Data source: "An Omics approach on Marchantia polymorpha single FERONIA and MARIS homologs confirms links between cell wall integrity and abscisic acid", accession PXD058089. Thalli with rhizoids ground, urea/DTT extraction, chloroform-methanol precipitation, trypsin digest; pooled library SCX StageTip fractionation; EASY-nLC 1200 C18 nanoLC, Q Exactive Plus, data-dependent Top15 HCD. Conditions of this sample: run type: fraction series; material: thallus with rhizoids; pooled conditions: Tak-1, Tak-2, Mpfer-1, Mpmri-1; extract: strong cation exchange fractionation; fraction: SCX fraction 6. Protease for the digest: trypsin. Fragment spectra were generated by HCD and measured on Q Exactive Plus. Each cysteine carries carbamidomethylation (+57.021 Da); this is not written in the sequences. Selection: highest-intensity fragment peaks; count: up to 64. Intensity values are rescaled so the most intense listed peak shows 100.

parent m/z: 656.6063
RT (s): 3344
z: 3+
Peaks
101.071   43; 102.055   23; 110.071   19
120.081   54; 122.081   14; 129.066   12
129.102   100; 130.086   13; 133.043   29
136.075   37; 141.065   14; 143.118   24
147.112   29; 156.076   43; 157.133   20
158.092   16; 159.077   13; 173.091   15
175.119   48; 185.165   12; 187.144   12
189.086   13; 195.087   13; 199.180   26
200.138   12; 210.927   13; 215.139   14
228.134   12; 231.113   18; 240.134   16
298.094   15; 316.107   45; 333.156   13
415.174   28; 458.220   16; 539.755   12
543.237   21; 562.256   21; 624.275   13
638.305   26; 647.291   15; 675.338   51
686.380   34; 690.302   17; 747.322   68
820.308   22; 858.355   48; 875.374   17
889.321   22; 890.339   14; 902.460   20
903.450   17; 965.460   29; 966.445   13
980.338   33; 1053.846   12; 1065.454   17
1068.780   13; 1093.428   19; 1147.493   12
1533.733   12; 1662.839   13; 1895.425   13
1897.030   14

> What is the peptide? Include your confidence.
KEAESCDCLQGFQVCH
Conf.: very high

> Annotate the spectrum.
156.076 y1 +H, 316.107 y2 +C, 415.174 y3 +V, 543.237 y4 +Q, 690.302 y5 +F, 747.322 y6 +G, 875.374 y7 +Q, 458.220 b4, 820.308 b7 +SCD, 980.338 b8 +C, 1093.428 b9 +L, 298.094 y2-H2O, 858.355 y7-NH3, 240.134 b2-H2O, 333.156 int QGF, 101.071 Imm-Q, 102.055 Imm-E, 110.071 Imm-H, 120.081 Imm-F, 133.043 Imm-C(cam)

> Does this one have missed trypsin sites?
Count: 1. Location: after K1.

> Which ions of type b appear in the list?
b4, b7, b8 and b9.

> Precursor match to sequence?
A theoretical m/z of 656.6063 puts the error at 0.0 ppm.

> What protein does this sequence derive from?
Tubulin beta chain (AXG93_4022s1140, A0A176W0X4), residues 389 to 404 (not unique: other genes encoding it, 5).